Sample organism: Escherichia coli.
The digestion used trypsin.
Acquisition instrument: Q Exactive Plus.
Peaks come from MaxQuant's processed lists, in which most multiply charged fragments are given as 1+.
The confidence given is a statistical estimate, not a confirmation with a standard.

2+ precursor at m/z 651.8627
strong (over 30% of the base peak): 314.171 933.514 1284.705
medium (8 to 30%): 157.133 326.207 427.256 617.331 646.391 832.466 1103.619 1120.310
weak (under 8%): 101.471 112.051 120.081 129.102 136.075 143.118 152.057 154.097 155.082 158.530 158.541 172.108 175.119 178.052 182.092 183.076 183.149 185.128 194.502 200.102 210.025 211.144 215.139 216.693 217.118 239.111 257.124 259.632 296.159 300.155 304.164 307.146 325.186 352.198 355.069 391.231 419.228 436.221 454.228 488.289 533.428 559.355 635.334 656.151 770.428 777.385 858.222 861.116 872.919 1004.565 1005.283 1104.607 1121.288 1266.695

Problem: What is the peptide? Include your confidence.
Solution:
1) QAGITWSGTLLR, probability 0.99

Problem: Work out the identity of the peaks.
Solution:
y1: 175.119
y5: 559.355
y6: 646.391
y7: 832.466
y8: 933.514
y10: 1103.619
b2: 200.102
b3: 257.124
b2-H2O: 182.092
b2-NH3: 183.076
b3-H2O: 239.111
b4-H2O: 352.198
b5-NH3: 454.228
a2: 172.108

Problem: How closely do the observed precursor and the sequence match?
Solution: The m/z should be 651.8619 in theory, so the error is +1.3 ppm.

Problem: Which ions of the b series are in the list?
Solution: b2 and b3.